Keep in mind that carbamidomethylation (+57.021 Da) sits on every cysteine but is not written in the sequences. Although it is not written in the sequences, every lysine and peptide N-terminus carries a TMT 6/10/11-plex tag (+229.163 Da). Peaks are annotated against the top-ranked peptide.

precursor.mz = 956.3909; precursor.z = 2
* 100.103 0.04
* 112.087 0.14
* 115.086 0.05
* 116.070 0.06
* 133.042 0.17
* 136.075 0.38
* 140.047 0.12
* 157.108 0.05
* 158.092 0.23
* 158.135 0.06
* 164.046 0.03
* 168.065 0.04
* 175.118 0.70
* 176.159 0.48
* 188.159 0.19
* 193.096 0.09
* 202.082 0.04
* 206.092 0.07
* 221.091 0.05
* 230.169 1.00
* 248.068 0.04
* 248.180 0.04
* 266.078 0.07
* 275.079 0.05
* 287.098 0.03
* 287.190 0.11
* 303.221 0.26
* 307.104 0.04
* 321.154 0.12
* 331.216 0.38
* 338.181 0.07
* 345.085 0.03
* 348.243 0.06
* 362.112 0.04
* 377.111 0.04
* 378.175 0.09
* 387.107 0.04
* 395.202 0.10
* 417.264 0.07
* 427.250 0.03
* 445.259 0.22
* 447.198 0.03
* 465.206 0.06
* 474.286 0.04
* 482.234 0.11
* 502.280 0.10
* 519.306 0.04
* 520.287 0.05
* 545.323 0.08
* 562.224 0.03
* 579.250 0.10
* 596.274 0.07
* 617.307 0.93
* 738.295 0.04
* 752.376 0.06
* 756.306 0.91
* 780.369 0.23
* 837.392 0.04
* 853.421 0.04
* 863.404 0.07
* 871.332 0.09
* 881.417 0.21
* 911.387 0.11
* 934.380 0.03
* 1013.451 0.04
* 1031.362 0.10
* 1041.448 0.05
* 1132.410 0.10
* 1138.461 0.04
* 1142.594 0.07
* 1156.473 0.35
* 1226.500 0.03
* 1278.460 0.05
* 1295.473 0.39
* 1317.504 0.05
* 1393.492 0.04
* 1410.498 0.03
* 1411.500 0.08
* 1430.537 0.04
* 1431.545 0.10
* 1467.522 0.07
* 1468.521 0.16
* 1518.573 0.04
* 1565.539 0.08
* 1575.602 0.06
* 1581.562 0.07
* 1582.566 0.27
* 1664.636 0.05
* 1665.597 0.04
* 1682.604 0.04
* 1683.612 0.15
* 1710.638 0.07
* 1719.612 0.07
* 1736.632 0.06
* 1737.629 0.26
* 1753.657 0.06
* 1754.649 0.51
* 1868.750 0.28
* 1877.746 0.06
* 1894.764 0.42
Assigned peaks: [(112.087, "immonium R-NH3"), (133.042, "immonium C(cam)"), (136.075, "immonium Y"), (157.108, "y1-H2O"), (158.092, "y1-NH3"), (175.118, "y1"), (193.096, "internal-GY-CO"), (202.082, "internal-NS"), (221.091, "internal-GY"), (230.169, "cleaved tag"), (275.079, "internal-CN"), (287.098, "internal-NGD"), (303.221, "a1"), (321.154, "y2-NH3"), (331.216, "b1"), (338.181, "y2"), (362.112, "internal-CNS"), (377.111, "internal-TCD"), (378.175, "y3-NH3"), (395.202, "y3"), (417.264, "a2"), (427.250, "b2-H2O"), (445.259, "b2"), (465.206, "y4-NH3"), (474.286, "a3"), (482.234, "y4"), (502.280, "b3"), (579.250, "y5-NH3"), (596.274, "y5"), (617.307, "b4"), (738.295, "y6-H2O"), (752.376, "a5"), (756.306, "y6"), (780.369, "b5"), (853.421, "a6"), (863.404, "b6-H2O"), (871.332, "y7"), (881.417, "b6"), (1013.451, "a7"), (1031.362, "y8"), (1041.448, "b7"), (1132.410, "y9"), (1138.461, "b8-H2O"), (1156.473, "b8"), (1295.473, "y10"), (1410.498, "y11"), (1430.537, "b10"), (1467.522, "y12"), (1581.562, "y13")]
Candidate peptides:
  TNGDYTCDCNSGYR	near certain, 99%
PTMs: only the fixed ones
Elemental formula: C73[13C]4H115N22[15N]O30S2
Error: -2.8 ppm
From protein: Uncharacterized protein (NEMVEDRAFT_v1g11770, A7SBY8)
Protein positions: 373-386
Species: Nematostella vectensis
Neutral mass: 1910.767 Da
Peptide ends: one end was not made by the enzyme
Residues whose order the peaks leave open: none

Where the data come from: The sample is from Nematostella vectensis. Experimental condition: material: decellularized mesoglea (extracellular matrix). Digestion: trypsin. Recorded on Q Exactive.